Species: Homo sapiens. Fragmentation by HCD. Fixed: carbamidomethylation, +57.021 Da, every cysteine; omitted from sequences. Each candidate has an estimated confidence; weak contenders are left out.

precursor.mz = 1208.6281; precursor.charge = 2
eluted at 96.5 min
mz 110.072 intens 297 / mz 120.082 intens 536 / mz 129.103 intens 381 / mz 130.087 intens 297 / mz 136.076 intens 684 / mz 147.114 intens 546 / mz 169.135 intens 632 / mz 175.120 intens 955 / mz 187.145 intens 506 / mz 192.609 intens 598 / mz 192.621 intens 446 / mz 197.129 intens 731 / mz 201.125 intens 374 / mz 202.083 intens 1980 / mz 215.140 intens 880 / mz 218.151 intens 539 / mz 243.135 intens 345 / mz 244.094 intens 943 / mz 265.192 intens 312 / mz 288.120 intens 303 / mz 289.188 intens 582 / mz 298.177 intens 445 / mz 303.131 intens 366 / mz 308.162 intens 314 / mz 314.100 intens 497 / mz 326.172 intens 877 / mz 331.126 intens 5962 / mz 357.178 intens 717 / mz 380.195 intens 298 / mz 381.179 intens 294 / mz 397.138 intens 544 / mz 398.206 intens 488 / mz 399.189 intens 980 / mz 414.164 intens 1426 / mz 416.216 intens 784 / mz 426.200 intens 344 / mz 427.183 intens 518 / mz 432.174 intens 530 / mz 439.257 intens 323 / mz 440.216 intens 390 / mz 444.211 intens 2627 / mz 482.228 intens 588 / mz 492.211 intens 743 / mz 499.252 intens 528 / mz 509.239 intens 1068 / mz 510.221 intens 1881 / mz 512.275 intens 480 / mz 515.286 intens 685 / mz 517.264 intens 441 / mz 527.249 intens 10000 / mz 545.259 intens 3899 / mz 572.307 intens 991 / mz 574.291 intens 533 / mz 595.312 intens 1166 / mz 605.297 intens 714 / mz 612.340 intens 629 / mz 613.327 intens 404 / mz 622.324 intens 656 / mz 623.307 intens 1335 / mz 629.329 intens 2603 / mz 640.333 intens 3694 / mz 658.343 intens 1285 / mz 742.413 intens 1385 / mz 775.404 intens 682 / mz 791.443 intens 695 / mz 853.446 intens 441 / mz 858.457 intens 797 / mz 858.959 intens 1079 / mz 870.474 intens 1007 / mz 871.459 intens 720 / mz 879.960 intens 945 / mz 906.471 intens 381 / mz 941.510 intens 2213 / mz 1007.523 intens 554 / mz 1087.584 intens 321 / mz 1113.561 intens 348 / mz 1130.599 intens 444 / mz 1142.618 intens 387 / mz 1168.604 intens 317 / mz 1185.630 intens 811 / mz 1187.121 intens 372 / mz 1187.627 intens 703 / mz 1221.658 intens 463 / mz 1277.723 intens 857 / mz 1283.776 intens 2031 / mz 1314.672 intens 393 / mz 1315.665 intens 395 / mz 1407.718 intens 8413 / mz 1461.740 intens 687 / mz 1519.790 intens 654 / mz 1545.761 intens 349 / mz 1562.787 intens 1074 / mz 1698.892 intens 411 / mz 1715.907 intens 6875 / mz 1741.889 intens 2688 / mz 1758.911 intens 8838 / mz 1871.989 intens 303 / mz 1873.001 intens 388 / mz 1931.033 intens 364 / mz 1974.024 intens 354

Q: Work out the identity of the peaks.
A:
- y1 +K, 147.114
- y2 +A, 218.151
- y3 +A, 289.188
- y5 +PE, 515.286
- y6 +G, 572.307
- y7 +G, 629.329
- y8 +L, 742.413
- y9 +Q, 870.474
- y10 +A, 941.510
- y12 +SR(+0.98), 1185.630
- y13 +E, 1314.672
- y14 +F, 1461.740
- y15 +T, 1562.787
- y17 +PV, 1758.911
- y17 2+, 879.960
- y18 +I, 1871.989
- b2 +SN, 202.083
- b3 +E, 331.126
- b4 +I, 444.211
- b5 +T, 545.259
- b6 +I, 658.343
- y1-H2O, 129.103
- y1-NH3, 130.087
- y2-NH3, 201.125
- y9-NH3, 853.446
- y12-NH3, 1168.604
- y15-NH3, 1545.761
- y17-NH3, 1741.889
- b3-NH3, 314.100
- b4-H2O, 426.200
- b4-NH3, 427.183
- b5-H2O, 527.249
- b6-H2O, 640.333
- a3, 303.131
- a4, 416.216
- a5, 517.264
- PV-CO internal, 169.135
- IT-CO internal, 187.145
- PV internal, 197.129
- IT internal, 215.140
- EI internal, 243.135
- NE internal, 244.094
- PVT internal, 298.177
- NEI internal, 357.178
- PVTFE internal, 574.291
- immonium F, 120.082
- y13 isotope, 1315.665
- y18 isotope, 1873.001

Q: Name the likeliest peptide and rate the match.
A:
  SNEITIPVTFESR(+0.98)AQLGGPEAAK (fairly confident, 95%)
  SNEITIPVTFESRAQ(+0.98)LGGPEAAK (doubtful, 5%)
Too few site-determining ions to place the modification firmly.

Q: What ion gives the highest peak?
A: mz=527.249; ion=b5-H2O; description=the first 5 residues (SNEIT), charge 1+ after loss of water

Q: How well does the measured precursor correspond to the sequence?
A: Expected m/z 1208.6214; deviation +5.6 ppm.